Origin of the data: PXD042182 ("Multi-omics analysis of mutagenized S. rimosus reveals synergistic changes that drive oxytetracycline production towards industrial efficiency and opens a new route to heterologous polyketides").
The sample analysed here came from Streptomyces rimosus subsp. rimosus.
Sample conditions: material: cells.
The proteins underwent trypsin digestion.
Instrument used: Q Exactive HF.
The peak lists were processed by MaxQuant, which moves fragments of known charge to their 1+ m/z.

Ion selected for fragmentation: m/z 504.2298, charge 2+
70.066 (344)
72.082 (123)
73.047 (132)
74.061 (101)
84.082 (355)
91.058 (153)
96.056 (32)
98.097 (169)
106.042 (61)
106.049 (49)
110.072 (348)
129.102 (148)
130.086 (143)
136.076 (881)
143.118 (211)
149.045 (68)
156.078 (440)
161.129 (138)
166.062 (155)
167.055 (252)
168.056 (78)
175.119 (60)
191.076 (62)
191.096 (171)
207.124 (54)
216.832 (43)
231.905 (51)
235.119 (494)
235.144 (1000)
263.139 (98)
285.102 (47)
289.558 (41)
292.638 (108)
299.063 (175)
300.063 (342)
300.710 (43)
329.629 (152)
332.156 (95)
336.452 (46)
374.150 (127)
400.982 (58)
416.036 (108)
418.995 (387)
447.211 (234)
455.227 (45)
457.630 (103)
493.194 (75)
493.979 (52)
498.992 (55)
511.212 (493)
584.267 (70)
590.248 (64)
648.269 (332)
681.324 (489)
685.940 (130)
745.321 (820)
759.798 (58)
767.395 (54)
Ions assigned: 70.066 = imm. P; 72.082 = imm. V; 110.072 = imm. H; 136.076 = imm. Y; 156.078 = y1+; 207.124 = internal PH-CO; 235.119 = internal PH; 235.144 = a2+; 263.139 = b2+; 285.102 = internal HM(+15.99); 374.150 = y3+; 447.211 = y4-CH4SO+; 511.212 = y4+; 584.267 = y5-CH4SO+; 590.248 = internal PHHM(+15.99)A; 648.269 = y5+; 681.324 = y6-CH4SO+; 745.321 = y6+
ID: YVPHHM(+15.99)AH
Reliability: 98%
Modifications: oxidation on M6 | Monoisotopic mass: 1006.4443 Da | Backbone bonds with an ion: 5 of 7 | Protein: Decarbamoylnovobiocin carbamoyltransferase (novN, A0ABY3YVV6) | Specificity: one end was not made by the enzyme | Order not shown by the fragments: Y1-V2, M6-A7